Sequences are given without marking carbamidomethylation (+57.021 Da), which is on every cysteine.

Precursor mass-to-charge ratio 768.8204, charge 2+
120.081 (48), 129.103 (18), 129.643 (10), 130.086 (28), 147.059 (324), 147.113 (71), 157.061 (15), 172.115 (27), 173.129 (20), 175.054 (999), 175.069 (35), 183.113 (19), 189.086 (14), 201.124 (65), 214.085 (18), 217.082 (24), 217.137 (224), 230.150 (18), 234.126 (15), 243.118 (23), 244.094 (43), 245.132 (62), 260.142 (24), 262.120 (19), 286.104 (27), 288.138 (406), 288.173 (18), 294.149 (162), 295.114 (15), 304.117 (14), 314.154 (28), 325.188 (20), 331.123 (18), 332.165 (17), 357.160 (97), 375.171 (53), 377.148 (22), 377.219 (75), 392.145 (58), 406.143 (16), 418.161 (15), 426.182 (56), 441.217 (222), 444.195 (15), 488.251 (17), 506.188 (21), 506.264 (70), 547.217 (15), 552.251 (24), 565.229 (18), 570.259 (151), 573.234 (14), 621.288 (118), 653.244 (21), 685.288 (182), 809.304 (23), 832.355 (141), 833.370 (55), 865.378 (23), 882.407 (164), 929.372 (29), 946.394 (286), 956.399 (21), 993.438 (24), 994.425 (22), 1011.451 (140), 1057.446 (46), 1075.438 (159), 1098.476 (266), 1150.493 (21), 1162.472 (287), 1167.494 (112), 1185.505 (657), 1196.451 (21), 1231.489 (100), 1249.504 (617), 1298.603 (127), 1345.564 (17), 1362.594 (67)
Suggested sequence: [Carbamyl]-MISSENFDEFM[Oxidation]K (good, 85%); alternatively anything else (speculative, 15%)
Elemental formula: C65H97N15O24S2; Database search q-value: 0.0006; Protein: Fatty acid-binding protein, muscle (LOC113493519, A0A7E5VGA5); Protein positions: 10-21; Precursor neutral mass: 1535.626 Da
Peaks accounted for: {"immonium F": 120.081, "y1-H2O+": 129.103, "y1-NH3+": 130.086, "a1+": 147.059, "y1+": 147.113, "int(IS-CO)": 173.129, "b1+": 175.054, "int(IS-H2O)": 183.113, "int(SE-CO)": 189.086, "int(IS)": 201.124, "int(SE)": 217.082, "y2-CH4SO+": 230.150, "int(EN)": 244.094, "a2+": 260.142, "int(NF)": 262.120, "b2+": 288.138, "y2+": 294.149, "int(SEN)": 331.123, "b3-H2O+": 357.160, "b3+": 375.171, "int(NFD)": 377.148, "y3-CH4SO+": 377.219, "int(FDE)": 392.145, "y3+": 441.217, "b4-H2O+": 444.195, "int(ENFD)": 506.188, "y4-CH4SO+": 506.264, "y4-H2O+": 552.251, "y4+": 570.259, "b5-H2O+": 573.234, "y5-CH4SO+": 621.288, "y5+": 685.288, "y6+": 832.355, "y7-NH3+": 929.372, "y7+": 946.394, "y8+": 1075.438, "y9-CH4SO+": 1098.476, "y9+": 1162.472, "y10-CH4SO+": 1185.505, "y10-H2O+": 1231.489, "y10+": 1249.504, "y11-NH3+": 1345.564, "y11+": 1362.594}

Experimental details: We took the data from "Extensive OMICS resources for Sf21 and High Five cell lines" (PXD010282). The study's record names Spodoptera frugiperda and Trichoplusia ni. Enzyme: trypsin. Fragments with a clear isotope pattern were recalculated as singly charged ions.